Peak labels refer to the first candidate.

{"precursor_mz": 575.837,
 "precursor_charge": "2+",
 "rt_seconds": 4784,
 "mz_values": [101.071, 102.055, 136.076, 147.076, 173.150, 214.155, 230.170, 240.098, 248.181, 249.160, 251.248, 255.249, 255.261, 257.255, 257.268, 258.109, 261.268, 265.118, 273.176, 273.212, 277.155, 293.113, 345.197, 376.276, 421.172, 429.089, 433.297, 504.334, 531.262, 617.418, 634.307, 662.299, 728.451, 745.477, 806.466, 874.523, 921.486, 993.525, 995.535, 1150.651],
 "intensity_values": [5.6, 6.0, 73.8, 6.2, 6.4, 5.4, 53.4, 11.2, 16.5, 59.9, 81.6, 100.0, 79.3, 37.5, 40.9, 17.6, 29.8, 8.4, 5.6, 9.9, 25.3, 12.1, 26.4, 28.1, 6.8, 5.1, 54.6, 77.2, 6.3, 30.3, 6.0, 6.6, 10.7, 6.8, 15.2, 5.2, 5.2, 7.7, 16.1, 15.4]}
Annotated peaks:
- y1, 376.276
- y2, 433.297
- y3, 504.334
- y4, 617.418
- y5, 745.477
- y6, 874.523
- b2, 277.155
- y5-NH3, 728.451
- a2, 249.160
- internal YEQ, 421.172
- imm(Q), 101.071
- imm(E), 102.055
- imm(Y), 136.076
- tag ion, 230.170
Sequence: LYEQLAGK(tmt)
Confidence: secure
Calculated mass: 1149.6597 Da; Backbone bonds with an ion: 6 of 7; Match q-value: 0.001; Protein: Phosphatidylethanolamine binding protein 1 (A0A3Q2D9X0); Residues: 180-187; Species: Cyprinodon variegatus; Observed mass: 1149.659 Da

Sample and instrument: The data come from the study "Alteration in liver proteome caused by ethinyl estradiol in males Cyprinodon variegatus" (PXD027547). Origin (species): Cyprinodon variegatus. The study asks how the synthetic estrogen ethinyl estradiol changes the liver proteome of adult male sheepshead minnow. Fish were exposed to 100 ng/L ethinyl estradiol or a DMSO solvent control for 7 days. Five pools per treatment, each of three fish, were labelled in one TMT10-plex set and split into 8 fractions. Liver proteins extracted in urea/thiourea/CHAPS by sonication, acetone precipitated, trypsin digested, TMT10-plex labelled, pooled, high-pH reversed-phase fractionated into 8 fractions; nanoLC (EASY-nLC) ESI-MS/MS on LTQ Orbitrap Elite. Sample conditions: run type: fraction series; material: liver; sex: male; TMT mix: 5 ethinyl estradiol 100 ng/L pools and 5 solvent control (DMSO) pools; time: 7 days exposure. The peptides come from proteins digested with trypsin. The instrument used was LTQ Orbitrap Elite.